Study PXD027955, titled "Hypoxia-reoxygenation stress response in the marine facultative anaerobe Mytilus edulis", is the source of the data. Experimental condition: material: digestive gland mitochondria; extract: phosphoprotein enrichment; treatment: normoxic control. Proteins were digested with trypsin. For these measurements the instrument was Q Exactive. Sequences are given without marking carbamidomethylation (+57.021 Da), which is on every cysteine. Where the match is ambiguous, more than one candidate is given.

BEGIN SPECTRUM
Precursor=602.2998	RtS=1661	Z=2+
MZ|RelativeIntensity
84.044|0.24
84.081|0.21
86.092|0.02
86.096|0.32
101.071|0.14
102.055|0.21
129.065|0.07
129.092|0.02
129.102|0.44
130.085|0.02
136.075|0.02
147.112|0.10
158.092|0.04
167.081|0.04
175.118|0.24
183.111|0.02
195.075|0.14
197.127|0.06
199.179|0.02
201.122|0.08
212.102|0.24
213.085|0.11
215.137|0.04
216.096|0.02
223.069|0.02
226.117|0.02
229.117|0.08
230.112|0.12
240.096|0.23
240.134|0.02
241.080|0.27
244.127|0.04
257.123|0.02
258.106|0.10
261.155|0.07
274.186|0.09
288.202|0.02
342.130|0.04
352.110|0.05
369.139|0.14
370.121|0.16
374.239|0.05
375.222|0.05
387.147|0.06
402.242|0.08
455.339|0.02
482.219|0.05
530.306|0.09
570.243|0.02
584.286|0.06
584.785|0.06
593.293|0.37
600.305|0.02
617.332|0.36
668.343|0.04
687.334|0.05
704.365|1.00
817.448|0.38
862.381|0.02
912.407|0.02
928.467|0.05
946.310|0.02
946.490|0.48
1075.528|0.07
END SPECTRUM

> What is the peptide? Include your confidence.
QEELSSQQVR, 99%

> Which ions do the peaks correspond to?
immonium E-H2O (84.044), immonium L/I (86.096), a1 (101.071), immonium E (102.055), y1-NH3 (158.092), y1 (175.118), internal-LS-H2O (183.111), internal-LS (201.122), internal-SQ (216.096), a2 (230.112), b2-H2O (240.096), b2-NH3 (241.080), internal-QQ (257.123), b2 (258.106), y2 (274.186), b3-H2O (369.139), b3-NH3 (370.121), b3 (387.147), y3 (402.242), b4-H2O (482.219), y4 (530.306), b5-NH3 (570.243), p-H2O²⁺ (593.293), y5-NH3 (600.305), y5 (617.332), y6-NH3 (687.334), y6 (704.365), y7 (817.448), b8-H2O (912.407), y8 (946.490), y9 (1075.528)

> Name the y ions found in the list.
y1, y2, y3, y4, y5, y6, y7, y8 and y9.